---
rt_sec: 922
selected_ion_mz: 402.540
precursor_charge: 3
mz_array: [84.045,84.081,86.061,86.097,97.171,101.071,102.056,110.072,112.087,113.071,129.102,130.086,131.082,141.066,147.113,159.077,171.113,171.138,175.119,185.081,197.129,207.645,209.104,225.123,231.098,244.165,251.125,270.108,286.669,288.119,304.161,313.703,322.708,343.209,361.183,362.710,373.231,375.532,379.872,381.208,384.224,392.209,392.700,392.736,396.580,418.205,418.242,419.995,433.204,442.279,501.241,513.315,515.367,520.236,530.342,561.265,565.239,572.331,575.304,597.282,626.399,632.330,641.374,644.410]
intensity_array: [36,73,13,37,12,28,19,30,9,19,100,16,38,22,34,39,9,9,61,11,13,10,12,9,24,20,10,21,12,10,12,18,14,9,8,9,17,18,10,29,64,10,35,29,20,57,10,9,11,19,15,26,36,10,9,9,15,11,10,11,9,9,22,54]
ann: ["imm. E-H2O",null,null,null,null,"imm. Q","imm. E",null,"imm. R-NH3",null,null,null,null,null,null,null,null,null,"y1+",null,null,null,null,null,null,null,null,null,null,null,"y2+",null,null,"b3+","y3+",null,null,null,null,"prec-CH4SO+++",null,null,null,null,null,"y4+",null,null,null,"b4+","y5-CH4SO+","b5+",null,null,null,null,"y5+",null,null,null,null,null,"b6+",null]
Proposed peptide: SRVVAQM(ox)GGER
Estimated confidence: high
Modified residues: oxidation on M7; Chemical formula: C47H84N18O17S; Theoretical neutral mass: 1204.5983 Da; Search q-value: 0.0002; Measured neutral mass: 1204.598 Da

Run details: The sample derives from Drosophila melanogaster. Sample details: strain: S2R+; material: cells; genotype: control knockdown (lacZ dsRNA). The proteins were cleaved with trypsin. Mass spectrometer: Q Exactive Plus. Fragmentation method: HCD.